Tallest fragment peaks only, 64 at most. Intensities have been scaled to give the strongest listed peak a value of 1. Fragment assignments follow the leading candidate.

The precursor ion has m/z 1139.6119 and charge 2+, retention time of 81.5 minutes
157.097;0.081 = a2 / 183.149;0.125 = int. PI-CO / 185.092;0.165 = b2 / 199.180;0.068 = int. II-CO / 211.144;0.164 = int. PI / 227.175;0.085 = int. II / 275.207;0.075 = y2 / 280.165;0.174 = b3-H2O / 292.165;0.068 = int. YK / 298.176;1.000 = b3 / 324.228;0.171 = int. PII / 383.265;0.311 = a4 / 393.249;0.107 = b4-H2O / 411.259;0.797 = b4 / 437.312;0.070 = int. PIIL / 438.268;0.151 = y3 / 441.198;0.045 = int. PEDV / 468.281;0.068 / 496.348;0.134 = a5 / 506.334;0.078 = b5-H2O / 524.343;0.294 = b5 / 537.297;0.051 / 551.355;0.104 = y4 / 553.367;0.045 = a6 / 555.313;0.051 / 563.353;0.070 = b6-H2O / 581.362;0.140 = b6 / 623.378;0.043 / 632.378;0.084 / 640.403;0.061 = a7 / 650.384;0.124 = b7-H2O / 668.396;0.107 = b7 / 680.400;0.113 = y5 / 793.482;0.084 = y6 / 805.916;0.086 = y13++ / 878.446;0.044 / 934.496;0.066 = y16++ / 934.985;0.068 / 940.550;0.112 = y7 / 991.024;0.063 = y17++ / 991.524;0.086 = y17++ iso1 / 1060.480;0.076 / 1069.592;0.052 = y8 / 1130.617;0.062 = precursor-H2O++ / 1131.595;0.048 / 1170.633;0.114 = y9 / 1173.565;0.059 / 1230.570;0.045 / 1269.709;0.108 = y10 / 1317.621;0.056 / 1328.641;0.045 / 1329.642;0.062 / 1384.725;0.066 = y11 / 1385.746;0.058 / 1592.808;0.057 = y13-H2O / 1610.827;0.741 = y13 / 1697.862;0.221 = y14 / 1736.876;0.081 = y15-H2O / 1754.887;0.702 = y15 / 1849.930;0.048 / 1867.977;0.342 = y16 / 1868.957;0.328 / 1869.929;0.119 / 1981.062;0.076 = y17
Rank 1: SPIILGSPEDVTEFLEIYKK
Certainty: 0.99
Modified residues: none
Elemental formula: C106H168N22O33
Precursor error: -2.3 ppm
Backbone bonds with an ion: 16 of 19
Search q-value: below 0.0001
Precursor neutral mass: 2277.209 Da
Order taken from the database: S1-P2, P8-E9

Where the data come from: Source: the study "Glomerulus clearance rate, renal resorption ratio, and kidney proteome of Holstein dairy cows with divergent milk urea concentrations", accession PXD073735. Organism: Bos taurus. Experimental condition: strain: German Holstein; material: kidney cortex and medulla; medium: total mixed ration, 15% crude protein. Cleavage enzyme: trypsin. Note that the instrument was Q Exactive HF.